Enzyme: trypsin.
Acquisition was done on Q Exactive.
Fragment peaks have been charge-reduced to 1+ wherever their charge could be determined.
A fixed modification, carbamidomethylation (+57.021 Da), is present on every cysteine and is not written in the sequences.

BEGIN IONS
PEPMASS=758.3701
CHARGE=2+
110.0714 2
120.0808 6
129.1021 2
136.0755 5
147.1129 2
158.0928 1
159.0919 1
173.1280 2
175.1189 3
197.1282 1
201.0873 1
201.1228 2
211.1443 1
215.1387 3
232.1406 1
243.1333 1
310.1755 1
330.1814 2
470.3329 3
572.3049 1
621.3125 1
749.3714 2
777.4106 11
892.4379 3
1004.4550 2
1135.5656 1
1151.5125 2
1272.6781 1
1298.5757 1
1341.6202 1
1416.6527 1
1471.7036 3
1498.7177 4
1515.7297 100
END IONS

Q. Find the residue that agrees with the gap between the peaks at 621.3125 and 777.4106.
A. Gap: 156.0981 | Match: arginine (R) | Residue mass: 156.1011

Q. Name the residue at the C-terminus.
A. R, arginine.

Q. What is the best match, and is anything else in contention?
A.
1. VTFFEDRNFQGR - almost certain

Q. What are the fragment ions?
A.
  175.1189 y1
  232.1406 y2
  621.3125 y5
  777.4106 y6
  892.4379 y7
  1416.6527 y11
  201.1228 b2
  1341.6202 b11
  158.0928 y1-NH3
  1004.4550 y8-NH3
  1151.5125 y9-NH3
  330.1814 b3-H2O
  173.1280 a2
  749.3714 precursor-H2O^2
  1515.7297 precursor
  120.0808 F immonium

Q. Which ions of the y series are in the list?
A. y1, y2, y5, y6, y7 and y11.

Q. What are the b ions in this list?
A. b2 and b11.

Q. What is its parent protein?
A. Crystallin, gamma M2d10 (crygm2d10, A8E4S8), residues 3 to 14 (not unique: other genes encoding it, 6).